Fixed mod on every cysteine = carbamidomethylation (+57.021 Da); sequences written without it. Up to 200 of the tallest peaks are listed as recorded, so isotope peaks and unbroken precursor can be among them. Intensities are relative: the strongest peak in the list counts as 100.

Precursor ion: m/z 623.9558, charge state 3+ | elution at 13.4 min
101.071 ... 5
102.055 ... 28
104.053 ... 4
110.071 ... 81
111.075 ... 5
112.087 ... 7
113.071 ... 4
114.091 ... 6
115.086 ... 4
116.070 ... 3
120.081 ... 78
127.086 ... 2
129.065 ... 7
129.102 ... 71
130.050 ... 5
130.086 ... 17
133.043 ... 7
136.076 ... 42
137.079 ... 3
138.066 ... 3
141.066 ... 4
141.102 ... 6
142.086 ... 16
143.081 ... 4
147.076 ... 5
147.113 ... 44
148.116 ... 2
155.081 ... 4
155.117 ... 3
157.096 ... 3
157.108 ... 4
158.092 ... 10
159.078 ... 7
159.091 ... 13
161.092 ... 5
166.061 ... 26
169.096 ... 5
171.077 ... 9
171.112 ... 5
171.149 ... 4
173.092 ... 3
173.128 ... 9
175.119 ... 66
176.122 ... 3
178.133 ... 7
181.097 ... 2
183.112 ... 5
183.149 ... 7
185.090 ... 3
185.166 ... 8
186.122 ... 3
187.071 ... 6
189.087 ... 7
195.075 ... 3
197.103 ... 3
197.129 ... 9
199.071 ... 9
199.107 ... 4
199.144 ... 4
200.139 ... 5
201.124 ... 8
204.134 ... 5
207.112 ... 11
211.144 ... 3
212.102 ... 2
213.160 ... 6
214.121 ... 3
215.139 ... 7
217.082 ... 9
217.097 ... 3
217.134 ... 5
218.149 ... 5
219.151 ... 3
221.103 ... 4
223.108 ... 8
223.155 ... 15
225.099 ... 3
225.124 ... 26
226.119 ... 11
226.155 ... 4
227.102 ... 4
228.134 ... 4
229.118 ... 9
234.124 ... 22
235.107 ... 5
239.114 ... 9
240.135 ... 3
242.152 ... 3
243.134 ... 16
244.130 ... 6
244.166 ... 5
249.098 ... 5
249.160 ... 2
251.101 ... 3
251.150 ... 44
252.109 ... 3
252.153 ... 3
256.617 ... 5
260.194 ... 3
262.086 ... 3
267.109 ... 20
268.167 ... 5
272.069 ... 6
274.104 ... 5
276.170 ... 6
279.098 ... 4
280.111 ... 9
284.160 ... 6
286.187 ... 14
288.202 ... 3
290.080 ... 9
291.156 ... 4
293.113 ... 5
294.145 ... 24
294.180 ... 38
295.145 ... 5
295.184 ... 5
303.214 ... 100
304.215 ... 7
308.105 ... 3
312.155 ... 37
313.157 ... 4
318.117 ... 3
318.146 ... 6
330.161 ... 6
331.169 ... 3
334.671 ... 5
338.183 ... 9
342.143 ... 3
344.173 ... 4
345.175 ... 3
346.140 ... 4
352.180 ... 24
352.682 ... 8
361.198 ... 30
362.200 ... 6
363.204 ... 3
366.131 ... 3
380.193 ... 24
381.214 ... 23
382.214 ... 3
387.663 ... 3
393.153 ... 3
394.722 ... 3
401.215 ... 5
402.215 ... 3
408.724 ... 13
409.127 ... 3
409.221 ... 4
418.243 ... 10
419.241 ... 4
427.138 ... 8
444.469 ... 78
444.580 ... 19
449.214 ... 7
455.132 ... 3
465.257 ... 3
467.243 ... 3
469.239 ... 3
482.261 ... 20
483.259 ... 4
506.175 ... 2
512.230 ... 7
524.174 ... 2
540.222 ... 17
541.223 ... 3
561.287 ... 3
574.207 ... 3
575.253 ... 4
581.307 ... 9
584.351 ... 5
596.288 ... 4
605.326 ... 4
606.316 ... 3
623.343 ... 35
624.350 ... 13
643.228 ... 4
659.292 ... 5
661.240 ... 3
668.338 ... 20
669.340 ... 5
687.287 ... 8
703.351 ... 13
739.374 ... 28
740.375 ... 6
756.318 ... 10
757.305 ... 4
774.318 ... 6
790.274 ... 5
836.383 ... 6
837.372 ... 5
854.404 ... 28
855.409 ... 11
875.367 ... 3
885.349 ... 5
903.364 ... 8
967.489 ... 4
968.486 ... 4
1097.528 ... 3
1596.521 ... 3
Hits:
#1 IHECFSELDASYDKR [99%]
Chemical formula: C80H120N22O28S | Intensity explained: 39% | Bonds covered: 13 of 14 | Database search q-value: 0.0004 | Organism: Clonorchis sinensis | Order not fixed by the main ion series: I1-H2
What each peak is:
- imm. E, 102.055
- imm. H, 110.071
- imm. H M+1, 111.075
- imm. R-NH3, 112.087
- imm. F, 120.081
- imm. C(cam), 133.043
- imm. Y, 136.076
- imm. Y M+1, 137.079
- y1-H2O, 157.108
- y1-NH3, 158.092
- y1, 175.119
- y1 M+1, 176.122
- a2, 223.155
- b2, 251.150
- b2 M+1, 252.153
- internal DAS, 274.104
- y2-NH3, 286.187
- y4²⁺, 291.156
- y2, 303.214
- y2 M+1, 304.215
- y5²⁺, 334.671
- internal SYD, 366.131
- b3, 380.193
- b6²⁺, 387.663
- y3-NH3, 401.215
- y3-NH3 M+1, 402.215
- internal HEC-H2O, 409.127
- y3, 418.243
- internal HEC, 427.138
- a4, 512.230
- b4, 540.222
- b4 M+1, 541.223
- internal HECF, 574.207
- y4, 581.307
- y5, 668.338
- y5 M+1, 669.340
- b5, 687.287
- y6, 739.374
- y6 M+1, 740.375
- b6-H2O, 756.318
- b6, 774.318
- y7-H2O, 836.383
- y7-NH3, 837.372
- y7, 854.404
- y7 M+1, 855.409
- a7, 875.367
- b7-H2O, 885.349
- b7, 903.364
- y8, 967.489
- y8 M+1, 968.486

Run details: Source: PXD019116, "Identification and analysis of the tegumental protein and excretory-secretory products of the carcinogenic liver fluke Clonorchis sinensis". The study covers Rattus norvegicus and Clonorchis sinensis. Sample details: time: adult stage. Digestion enzyme: trypsin. Instrument = LTQ Orbitrap Elite.